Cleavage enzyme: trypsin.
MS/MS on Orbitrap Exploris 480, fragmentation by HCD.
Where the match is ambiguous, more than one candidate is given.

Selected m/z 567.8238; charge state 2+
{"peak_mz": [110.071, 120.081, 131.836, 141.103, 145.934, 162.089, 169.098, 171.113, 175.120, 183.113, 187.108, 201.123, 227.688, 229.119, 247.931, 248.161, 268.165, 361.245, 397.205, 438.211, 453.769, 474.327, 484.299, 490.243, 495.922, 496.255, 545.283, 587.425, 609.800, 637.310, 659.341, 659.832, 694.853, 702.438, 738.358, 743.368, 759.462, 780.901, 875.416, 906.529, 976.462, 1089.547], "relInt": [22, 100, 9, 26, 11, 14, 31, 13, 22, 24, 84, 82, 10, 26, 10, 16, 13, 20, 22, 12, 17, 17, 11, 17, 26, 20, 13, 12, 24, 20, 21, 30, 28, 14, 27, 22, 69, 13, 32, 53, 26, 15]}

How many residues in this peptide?
10 residues.

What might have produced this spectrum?
  EVFGDLLLTK, 0.99

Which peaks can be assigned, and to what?
ion	m/z
y2	248.16
y3	361.25
y4	474.33
y6	702.44
y7	759.46
y8	906.53
y8 2+	453.77
b2	229.12
a2	201.12
F immonium	120.08

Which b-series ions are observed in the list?
b2.

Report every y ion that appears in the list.
y2, y3, y4, y6, y7 and y8.